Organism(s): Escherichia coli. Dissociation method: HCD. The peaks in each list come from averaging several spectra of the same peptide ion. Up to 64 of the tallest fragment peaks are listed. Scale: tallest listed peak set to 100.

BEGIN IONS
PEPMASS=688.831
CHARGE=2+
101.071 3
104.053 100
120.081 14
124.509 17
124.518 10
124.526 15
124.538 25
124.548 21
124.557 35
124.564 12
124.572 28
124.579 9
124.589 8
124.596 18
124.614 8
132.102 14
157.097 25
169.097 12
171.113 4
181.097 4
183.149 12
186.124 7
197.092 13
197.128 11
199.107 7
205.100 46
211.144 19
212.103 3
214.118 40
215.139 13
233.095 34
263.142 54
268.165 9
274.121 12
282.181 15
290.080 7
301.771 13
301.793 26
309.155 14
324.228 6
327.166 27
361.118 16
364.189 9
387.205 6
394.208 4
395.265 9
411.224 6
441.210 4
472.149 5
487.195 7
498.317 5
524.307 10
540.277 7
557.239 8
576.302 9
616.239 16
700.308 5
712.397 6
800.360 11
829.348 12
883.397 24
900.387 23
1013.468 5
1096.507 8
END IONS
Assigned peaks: 132.102: y1, 263.142: y2, 364.189: y3, 214.118: b2, 540.277: b5, 700.308: b6, 829.348: b7, 900.387: b8, 1013.468: b9, 197.092: b2-NH3, 394.208: b4-H2O, 1096.507: b10-H2O, 186.124: a2, 309.155: internal PTQ-H2O, 327.166: internal PTQ, 361.118: internal C(cam)EA, 441.210: internal NPTQ, 487.195: internal PTQC(cam), 616.239: internal PTQC(cam)E, 101.071: Q immonium, 104.053: M immonium
Candidate peptides: {"VNPTQC(cam)EALTML": "99%"}
Mods: carbamidomethylation on C6
Elemental formula: C57H97N15O20S2
Monoisotopic mass: 1375.6476 Da
Share of listed intensity explained: 39%
Cleavages seen: 8 of 11
Protein: Fumarate hydratase class II (fumC, P05042)
Protein positions: 325-336